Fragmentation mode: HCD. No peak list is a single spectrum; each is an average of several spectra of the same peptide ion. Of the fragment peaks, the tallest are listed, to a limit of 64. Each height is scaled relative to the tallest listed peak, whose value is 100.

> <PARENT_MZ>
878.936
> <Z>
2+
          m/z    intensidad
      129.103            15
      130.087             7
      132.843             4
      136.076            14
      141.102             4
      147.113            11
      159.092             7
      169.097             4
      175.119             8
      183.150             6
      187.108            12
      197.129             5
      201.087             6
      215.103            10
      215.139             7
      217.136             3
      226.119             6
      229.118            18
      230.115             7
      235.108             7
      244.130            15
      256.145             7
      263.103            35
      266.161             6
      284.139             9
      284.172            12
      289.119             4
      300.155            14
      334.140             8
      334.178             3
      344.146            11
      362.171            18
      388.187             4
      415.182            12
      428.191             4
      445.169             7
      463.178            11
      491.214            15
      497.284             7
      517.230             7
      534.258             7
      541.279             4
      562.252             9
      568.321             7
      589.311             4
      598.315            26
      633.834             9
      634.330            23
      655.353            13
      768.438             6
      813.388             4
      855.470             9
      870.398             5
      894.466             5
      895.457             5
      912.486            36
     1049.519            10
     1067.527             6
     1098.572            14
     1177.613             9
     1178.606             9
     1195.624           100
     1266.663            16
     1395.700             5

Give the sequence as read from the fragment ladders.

The uncharged mass of the precursor at m/z 878.936 (2+) is 1755.857 Da.

Reading from the C-terminal end, the y series starts at water plus a proton (19.018):
y1 147.113: +128.095 = K
y2 284.172: +137.059 = H
y4 497.284: +213.112 = perhaps G + R, or N + V (order unknown)
y5 568.321: +71.037 = A
y6 655.353: +87.032 = S
y7 768.438: +113.085 = L/I
y8 855.470: +87.032 = S
y9 912.486: +57.016 = G
y10 1098.572: +186.086 = W
y11 1195.624: +97.052 = P
y12 1266.663: +71.039 = A
y13 1395.700: +129.037 = E
Difference between MH+ and the last y ion: 361.16 = a gap (residues unknown)

b ladder (N-terminus first), start = proton (1.007):
b2 263.103: +262.096 = perhaps D + F, or M + M (order unknown)
b3 362.171: +99.068 = V
b4 491.214: +129.043 = E
b5 562.252: +71.038 = A

These singly charged ions give only part of the sequence: [gap 262.096]VEAPWGSLSA[gap 213.112]HK. Any L could be I.

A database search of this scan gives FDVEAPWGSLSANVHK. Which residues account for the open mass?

262.096 = FD (calculated 262.095)
213.112 = NV (calculated 213.111)
Its calculated mass is 1755.858 Da, and the precursor gives 1755.857.

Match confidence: 99%
Marked peaks:
129.10,y1-18
130.09,y1-17
141.10,AP-28 internal
147.11,y1
159.09,imm. W
169.10,AP internal
187.11,DV-28 internal
201.09,EA internal
215.10,DV internal
229.12,VE internal
235.11,a2
256.15,PW-28 internal
263.10,b2
266.16,y2-18
284.14,PW internal
284.17,y2
300.16,VEA internal
334.18,a3
344.15,DVE internal
362.17,b3
415.18,DVEA internal
428.19,PWGS internal
491.21,b4
497.28,y4
534.26,a5
541.28,y10-17^2
562.25,b5
568.32,y5
589.31,y11-18^2
598.32,y11^2
633.83,y12^2
655.35,y6
768.44,y7
855.47,y8
895.46,y9-17
912.49,y9
1098.57,y10
1177.61,y11-18
1178.61,y11-17
1195.62,y11
1266.66,y12
1395.70,y13